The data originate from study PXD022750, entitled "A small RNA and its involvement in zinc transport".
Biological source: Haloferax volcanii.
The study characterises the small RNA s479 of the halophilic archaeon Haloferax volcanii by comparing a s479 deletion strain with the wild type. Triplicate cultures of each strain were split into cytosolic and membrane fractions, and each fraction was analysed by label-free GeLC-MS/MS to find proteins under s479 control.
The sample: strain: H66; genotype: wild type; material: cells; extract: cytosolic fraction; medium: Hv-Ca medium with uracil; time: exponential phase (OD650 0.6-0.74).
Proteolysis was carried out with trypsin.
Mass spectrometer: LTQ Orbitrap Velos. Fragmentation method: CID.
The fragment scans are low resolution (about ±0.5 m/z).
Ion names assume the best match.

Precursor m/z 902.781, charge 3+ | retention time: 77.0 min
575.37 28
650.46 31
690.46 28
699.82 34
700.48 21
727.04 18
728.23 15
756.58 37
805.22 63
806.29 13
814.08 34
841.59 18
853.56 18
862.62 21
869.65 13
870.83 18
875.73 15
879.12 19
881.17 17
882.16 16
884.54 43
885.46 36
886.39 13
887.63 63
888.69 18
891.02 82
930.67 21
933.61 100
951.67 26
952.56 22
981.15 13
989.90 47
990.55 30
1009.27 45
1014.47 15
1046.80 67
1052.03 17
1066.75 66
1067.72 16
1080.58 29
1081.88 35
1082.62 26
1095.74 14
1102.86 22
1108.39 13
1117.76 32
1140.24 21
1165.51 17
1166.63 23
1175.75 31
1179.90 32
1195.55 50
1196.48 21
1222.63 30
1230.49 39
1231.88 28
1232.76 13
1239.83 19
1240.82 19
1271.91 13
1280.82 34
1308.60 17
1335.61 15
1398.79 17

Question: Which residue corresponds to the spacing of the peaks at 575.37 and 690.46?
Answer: The interval measures 115.09 and matches aspartate (D), residue mass 115.03.

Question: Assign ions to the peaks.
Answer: 575.37 is y5, 690.46 is y6 +D, 805.22 is y7 +D, 933.61 is y8 +Q, 1080.58 is y9 +F, 1195.55 is y10 +D, 1308.60 is y11 +L, 1140.24 is y20++, 1175.75 is y21++ +A, 650.46 is b12++, 1398.79 is b13 +V, 699.82 is b13++, 756.58 is b14++ +L, 814.08 is b15++ +D, 887.63 is b16++ +F, 951.67 is b17++ +Q, 1009.27 is b18++ +D, 1066.75 is b19++ +D, 1179.90 is b21++ +PE, 1230.49 is b22++ +T, 1280.82 is b23++ +T, 806.29 is y7 iso1, 1196.48 is y10 iso1

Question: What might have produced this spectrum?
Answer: DQLASFRPVDLGVLDFQDDPETTK
Chance of being right: 0.99

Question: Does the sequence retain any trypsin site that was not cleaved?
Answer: Zero missed sites.

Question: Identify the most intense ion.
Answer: Peak m/z 933.61 -> y8: the last 8 residues (QDDPETTK), charge 1+.

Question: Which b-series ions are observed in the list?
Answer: b12, b13, b14, b15, b16, b17, b18, b19, b21, b22 and b23.